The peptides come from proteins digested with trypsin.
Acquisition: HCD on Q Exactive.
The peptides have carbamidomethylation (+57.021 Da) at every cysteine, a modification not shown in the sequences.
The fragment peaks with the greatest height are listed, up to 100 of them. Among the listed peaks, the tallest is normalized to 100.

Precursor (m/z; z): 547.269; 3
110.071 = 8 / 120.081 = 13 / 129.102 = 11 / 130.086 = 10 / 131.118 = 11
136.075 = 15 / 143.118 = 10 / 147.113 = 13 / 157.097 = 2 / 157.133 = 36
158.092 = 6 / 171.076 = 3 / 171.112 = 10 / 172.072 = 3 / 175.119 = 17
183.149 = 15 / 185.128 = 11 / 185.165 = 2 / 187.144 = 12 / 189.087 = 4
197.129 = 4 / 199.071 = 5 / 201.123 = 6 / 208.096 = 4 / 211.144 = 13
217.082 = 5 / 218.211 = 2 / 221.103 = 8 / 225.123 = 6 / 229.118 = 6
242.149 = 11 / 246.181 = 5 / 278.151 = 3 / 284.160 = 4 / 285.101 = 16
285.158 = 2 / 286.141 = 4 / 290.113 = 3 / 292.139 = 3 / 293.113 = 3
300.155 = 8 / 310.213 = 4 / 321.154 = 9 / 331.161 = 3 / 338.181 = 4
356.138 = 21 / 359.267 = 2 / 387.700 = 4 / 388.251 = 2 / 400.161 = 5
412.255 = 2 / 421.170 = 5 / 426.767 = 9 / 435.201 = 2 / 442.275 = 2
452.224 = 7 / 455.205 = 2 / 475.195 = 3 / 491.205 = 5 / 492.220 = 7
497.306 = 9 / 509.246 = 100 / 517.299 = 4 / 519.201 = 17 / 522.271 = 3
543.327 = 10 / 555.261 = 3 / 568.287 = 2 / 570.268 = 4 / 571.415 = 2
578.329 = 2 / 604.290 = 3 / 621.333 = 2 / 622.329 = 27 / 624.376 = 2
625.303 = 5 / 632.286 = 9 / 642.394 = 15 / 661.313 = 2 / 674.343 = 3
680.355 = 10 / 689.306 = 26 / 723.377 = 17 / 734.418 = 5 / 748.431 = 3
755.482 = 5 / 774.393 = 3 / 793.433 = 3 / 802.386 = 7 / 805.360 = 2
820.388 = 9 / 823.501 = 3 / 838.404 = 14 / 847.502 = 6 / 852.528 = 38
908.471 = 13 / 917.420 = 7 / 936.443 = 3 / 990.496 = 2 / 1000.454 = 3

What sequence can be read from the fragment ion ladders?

Precursor neutral mass is 1638.785 Da (m/z 547.269, charge state 3+).

y series read C-terminus first; origin at water plus a proton (19.018):
y1 175.119: +156.101 = R
y2 338.181: +163.062 = Y
y3 452.224: +114.043 = N
y4 509.246: +57.022 = G
y5 622.329: +113.083 = L/I
y6 723.377: +101.048 = T
y7 838.404: +115.027 = D
Interval from the last y ion to the full peptide (MH+): 801.39 = residues left unassigned

The b series is read from the N-terminus and starts from a proton (1.007):
b2 285.101: +284.094 = a mass that would fit H + M(+15.99)
b3 356.138: +71.037 = A
b4 519.201: +163.063 = Y
b5 632.286: +113.085 = L/I
b6 689.306: +57.020 = G
b7 802.386: +113.080 = L/I
b8 917.420: +115.034 = D

Combined: <284.094>AYLGLDTLGNYR. These steps give only the mass of each gap. Mass does not tell L from I, so L stands for either.

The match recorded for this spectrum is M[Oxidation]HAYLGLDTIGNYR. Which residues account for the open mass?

284.094: M[Oxidation]H, 284.094 by calculation
The whole peptide comes to 1638.782 Da, against 1638.785 measured.

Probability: 99%
Peaks accounted for: 175.119 = y1 | 338.181 = y2 | 452.224 = y3 | 509.246 = y4 | 622.329 = y5 | 723.377 = y6 | 838.404 = y7 | 285.101 = b2 | 356.138 = b3 | 519.201 = b4 | 632.286 = b5 | 689.306 = b6 | 802.386 = b7 | 917.420 = b8 | 158.092 = y1-NH3 | 321.154 = y2-NH3 | 435.201 = y3-NH3 | 492.220 = y4-NH3 | 820.388 = y7-H2O | 990.496 = y9-H2O | 221.103 = b2-CH4SO | 292.139 = b3-CH4SO | 455.205 = b4-CH4SO | 568.287 = b5-CH4SO | 625.303 = b6-CH4SO | 1000.454 = b9-H2O | 491.205 = a4 | 604.290 = a5 | 661.313 = a6 | 774.393 = a7 | 143.118 = int. LG-CO | 171.112 = int. LG | 172.072 = int. GN | 189.087 = int. DT-CO | 199.071 = int. DT-H2O | 201.123 = int. LD-CO | 217.082 = int. DT | 229.118 = int. LD | 286.141 = int. GLD | 110.071 = imm. H | 136.075 = imm. Y